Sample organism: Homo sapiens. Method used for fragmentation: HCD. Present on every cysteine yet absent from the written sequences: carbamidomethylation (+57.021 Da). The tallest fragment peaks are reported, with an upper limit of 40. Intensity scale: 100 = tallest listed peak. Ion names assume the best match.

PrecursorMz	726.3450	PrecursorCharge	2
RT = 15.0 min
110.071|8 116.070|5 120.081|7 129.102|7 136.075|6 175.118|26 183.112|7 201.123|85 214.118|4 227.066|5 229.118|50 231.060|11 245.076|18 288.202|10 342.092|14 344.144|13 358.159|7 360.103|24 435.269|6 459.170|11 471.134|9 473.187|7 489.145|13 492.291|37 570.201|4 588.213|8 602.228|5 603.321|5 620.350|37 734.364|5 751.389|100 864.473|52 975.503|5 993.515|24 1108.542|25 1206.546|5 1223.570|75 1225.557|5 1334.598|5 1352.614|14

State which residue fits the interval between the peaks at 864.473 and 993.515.
Gap of 129.042 observed, consistent with residue mass 129.043 for glutamate (E).

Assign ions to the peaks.
120.081  immonium F
175.118  y1
201.123  a2
227.066  int(ED-H2O)
229.118  b2
231.060  int(DD)
245.076  int(ED)
288.202  y2
342.092  int(EDD-H2O)
344.144  b3
358.159  int(DEI)
360.103  int(EDD)
435.269  y3
459.170  b4
473.187  int(DDEI)
489.145  int(EDDE)
492.291  y4
570.201  b5-H2O
588.213  b5
603.321  y5-NH3
620.350  y5
734.364  y6-NH3
751.389  y6
864.473  y7
975.503  y8-H2O
993.515  y8
1108.542  y9
1206.546  y10-NH3
1223.570  y10
1334.598  y11-H2O
1352.614  y11

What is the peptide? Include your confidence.
VEDDEIMQGFIR (confidence 99%)